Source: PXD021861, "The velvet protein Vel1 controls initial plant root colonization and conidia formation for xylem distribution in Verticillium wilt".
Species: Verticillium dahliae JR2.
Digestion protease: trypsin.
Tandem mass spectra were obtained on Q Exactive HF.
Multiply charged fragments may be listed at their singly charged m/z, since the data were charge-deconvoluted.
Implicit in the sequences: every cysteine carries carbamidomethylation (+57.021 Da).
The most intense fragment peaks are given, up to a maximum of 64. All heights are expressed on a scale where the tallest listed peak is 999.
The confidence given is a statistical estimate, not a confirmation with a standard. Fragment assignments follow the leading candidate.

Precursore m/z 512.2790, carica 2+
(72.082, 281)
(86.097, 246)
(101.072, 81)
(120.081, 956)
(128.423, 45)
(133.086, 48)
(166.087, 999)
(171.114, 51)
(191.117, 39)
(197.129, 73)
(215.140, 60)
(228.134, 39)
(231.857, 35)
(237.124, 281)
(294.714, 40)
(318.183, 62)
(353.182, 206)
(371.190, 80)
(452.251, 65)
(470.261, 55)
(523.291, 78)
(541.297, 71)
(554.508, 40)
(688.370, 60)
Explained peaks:
166.087 → y1 +F
237.124 → y2 +A
371.190 → b3 +ELQ
470.261 → b4 +V
541.297 → b5 +A
688.370 → b6 +F
318.183 → y3-18
353.182 → b3-18
452.251 → b4-18
523.291 → b5-18
215.140 → a2
171.114 → internal VA
228.134 → internal QV
72.082 → immonium V
86.097 → immonium L/I
101.072 → immonium Q
120.081 → immonium F
Possible peptides:
1. ELQVAFVAF [99%]
Theoretical neutral mass: 1022.5437 Da
Matched intensity: 92%
Bonds covered: 6 of 8
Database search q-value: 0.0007
Peptide ends: one end was not made by the enzyme